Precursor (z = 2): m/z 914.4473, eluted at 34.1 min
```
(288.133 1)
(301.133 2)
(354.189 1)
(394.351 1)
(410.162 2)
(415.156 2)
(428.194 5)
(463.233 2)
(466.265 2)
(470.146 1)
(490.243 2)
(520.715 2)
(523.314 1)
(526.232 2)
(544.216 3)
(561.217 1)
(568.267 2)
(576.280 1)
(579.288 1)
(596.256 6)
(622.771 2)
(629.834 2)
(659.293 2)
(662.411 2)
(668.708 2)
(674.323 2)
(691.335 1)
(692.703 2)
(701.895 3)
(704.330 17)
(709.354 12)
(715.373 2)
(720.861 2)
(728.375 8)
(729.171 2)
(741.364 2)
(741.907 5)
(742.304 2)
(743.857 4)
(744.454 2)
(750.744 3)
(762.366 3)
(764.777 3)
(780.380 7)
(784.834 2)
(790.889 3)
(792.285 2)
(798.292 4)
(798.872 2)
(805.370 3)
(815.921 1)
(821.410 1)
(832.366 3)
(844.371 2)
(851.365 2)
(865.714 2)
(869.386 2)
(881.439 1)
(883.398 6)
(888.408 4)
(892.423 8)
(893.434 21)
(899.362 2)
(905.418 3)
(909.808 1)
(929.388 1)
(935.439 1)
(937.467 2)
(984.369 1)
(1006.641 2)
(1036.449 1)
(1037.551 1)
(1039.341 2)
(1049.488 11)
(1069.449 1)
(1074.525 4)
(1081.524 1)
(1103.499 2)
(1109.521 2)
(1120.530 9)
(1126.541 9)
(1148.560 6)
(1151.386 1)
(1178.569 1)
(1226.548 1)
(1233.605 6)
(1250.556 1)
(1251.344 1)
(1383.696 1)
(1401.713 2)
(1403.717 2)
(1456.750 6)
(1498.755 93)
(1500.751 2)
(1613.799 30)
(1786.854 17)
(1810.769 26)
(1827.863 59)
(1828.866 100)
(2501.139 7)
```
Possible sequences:
- SQDPPALARSTPGSNSSR (0.90)
Formula: C73H122N26O29; Monoisotopic mass: 1826.8871 Da; Precursor error: -3.9 ppm; Backbone bonds with an ion: 7 of 17; Observed mass: 1826.880 Da
Interpreted peaks: 410.162 b4-18, 463.233 y4, 568.267 a6, 596.256 b6, 674.323 b14-18^2+, 691.335 b7-18, 704.330 y7, 709.354 b7, 762.366 b8-18, 780.380 b8, 805.370 y8, 892.423 y9, 1383.696 y14-17

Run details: Sample source (organism): Homo sapiens. Recorded for this sample: material: esophageal biopsy. Enzymatic digestion was performed using trypsin. Analysis was carried out on timsTOF Pro 2.